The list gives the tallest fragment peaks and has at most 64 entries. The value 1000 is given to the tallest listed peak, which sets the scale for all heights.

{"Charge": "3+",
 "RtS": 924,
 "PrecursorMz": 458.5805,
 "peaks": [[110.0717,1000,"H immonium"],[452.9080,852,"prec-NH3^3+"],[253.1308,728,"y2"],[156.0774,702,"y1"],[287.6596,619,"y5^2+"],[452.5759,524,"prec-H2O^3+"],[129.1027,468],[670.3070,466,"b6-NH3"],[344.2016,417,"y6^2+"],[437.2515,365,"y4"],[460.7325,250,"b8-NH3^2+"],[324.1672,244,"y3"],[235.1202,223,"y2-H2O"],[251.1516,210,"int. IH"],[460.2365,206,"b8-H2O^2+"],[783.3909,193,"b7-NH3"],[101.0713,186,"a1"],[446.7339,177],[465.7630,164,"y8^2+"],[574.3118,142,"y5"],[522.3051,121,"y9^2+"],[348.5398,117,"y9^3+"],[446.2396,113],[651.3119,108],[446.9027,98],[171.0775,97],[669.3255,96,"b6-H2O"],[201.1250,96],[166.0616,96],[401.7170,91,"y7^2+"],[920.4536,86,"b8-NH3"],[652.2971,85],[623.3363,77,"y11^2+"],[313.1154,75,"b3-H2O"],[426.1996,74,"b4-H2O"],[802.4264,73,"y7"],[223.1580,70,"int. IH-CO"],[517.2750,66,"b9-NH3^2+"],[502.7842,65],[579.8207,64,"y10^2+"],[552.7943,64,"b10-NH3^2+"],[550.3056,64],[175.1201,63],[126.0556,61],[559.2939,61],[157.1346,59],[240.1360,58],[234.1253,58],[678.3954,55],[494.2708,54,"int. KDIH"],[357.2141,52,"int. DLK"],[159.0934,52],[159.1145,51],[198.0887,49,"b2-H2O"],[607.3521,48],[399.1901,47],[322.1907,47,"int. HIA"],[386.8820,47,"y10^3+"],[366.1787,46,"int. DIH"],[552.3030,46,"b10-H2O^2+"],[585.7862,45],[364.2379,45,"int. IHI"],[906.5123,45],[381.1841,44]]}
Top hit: QSDLKDIHIAPH [0.99]
Modified residues: none; Elemental formula: C60H96N18O19; Intensity explained: 80%; Bond coverage: 11 of 11; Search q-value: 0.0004; Protein match: Putative serine protein kinase, PrkA (SAMN02745219_03003, A0A1M6KYX5); Precursor neutral mass: 1372.720 Da

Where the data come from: The sample was sourced from Desulfofundulus sp. TPOSR. Experimental condition: strain: TPOSR (DSM 110707); genome: GCF_011393055.1; material: cells; treatment: methanol (20 mM) as electron donor; time: mid-exponential phase. Digestion enzyme: trypsin. MS instrument: Orbitrap Exploris 480 | fragmentation: HCD.